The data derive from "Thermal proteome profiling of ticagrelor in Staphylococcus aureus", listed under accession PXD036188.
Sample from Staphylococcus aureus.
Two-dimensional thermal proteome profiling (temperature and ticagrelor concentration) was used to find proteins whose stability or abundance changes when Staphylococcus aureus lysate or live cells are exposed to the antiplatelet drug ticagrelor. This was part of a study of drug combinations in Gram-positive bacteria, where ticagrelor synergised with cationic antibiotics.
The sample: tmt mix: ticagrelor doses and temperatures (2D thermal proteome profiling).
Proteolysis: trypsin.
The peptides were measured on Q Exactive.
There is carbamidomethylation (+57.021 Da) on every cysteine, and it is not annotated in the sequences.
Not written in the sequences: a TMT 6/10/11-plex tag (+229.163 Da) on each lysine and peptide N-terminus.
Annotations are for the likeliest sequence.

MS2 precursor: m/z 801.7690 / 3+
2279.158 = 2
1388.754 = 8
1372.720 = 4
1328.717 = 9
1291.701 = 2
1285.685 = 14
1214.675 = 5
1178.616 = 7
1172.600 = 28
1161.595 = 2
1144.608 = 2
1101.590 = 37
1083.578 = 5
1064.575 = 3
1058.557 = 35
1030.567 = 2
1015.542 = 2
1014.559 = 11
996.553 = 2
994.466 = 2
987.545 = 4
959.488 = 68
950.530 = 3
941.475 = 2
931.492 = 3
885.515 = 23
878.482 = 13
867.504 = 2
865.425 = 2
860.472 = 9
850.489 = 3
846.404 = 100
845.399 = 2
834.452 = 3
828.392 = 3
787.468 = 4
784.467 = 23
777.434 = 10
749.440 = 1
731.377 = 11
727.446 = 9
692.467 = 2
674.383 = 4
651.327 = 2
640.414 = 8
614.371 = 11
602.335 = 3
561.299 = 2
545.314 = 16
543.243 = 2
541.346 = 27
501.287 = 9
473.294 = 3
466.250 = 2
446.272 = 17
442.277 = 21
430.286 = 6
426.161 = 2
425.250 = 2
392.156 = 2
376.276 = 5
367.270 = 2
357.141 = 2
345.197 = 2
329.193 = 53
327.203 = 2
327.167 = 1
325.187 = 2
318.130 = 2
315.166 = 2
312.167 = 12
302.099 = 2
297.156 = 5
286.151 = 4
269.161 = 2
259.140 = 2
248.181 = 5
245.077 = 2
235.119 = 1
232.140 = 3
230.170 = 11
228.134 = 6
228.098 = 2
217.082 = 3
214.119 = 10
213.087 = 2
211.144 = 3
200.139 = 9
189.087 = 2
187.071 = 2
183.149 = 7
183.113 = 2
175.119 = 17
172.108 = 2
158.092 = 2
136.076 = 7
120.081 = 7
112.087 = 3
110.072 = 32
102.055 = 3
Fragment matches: 110.072 H immonium; 112.087 R-NH3 immonium; 136.076 Y immonium; 158.092 y(1)-NH3; 175.119 y(1); 230.170 whole tag; 259.140 y(2)-NH3; 345.197 b(1); 446.272 y(4); 473.294 a(3); 501.287 b(3); 561.299 y(5); 614.371 b(4); 674.383 y(6); 749.440 a(5); 777.434 b(5); 787.468 y(7); 850.489 a(6); 860.472 b(6)-H2O; 878.482 b(6); 950.530 y(8); 987.545 a(7); 1015.542 b(7); 1064.575 y(9); 1161.595 y(10)-NH3; 1178.616 y(10); 1291.701 y(11); 1388.754 y(12)
Best match: DGVIYTHPINNYILN(+0.98)GITR, very high
Error: +2.3 ppm
Backbone bonds with an ion: 15 of 18
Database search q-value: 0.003
Observed mass: 2402.285 Da
Order taken from the database: G2-V3, G16-T18